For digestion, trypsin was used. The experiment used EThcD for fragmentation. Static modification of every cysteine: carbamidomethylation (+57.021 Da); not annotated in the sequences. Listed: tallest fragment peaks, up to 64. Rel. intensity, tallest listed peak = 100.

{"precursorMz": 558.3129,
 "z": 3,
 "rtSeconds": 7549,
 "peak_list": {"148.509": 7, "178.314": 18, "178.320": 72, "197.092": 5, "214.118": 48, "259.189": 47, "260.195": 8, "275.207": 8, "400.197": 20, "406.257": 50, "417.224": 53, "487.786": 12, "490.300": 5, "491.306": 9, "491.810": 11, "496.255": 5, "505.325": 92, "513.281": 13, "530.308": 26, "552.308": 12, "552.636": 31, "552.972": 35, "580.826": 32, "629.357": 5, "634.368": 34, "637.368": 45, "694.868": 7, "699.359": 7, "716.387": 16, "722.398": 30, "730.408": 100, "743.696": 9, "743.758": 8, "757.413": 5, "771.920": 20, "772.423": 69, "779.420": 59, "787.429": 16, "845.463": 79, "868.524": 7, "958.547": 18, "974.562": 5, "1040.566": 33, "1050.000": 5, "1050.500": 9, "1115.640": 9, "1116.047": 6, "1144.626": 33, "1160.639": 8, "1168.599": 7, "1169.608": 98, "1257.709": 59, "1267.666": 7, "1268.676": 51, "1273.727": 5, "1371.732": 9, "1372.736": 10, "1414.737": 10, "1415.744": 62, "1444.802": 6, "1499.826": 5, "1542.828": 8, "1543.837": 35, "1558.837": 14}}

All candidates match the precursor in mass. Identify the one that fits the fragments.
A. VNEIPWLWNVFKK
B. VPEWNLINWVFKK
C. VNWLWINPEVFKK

Candidate C.

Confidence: confident, 99%
Peak annotations: 197.092 (b(2)-NH3), 214.118 (b(2)), 259.189 (z(2)), 260.195 (z(2)+H), 275.207 (y(2)), 400.197 (b(3)), 406.257 (z(3)), 417.224 (c(3)), 487.786 (y(8)^2), 496.255 (b(4)-NH3), 505.325 (z(4)), 513.281 (b(4)), 530.308 (c(4)), 552.308 (precursor-H2O^3), 552.636 (precursor-NH3^3), 552.972 (precursor-NH3^3+i), 580.826 (y(9)^2), 629.357 (z(10)^2), 634.368 (z(5)), 637.368 (y(10)^2), 699.359 (b(5)), 716.387 (c(5)), 722.398 (z(11)^2), 730.408 (y(11)^2), 772.423 (c(12)^2), 779.420 (z(12)^2), 787.429 (y(12)^2), 845.463 (z(7)), 958.547 (z(8)), 974.562 (y(8)), 1040.566 (c(8)), 1144.626 (z(9)), 1160.639 (y(9)), 1168.599 (c(9)-H), 1169.608 (c(9)), 1257.709 (z(10)), 1267.666 (c(10)-H), 1268.676 (c(10)), 1273.727 (y(10)), 1414.737 (c(11)-H), 1415.744 (c(11)), 1444.802 (z(11)+H), 1542.828 (c(12)-H), 1543.837 (c(12)), 1558.837 (z(12)+H)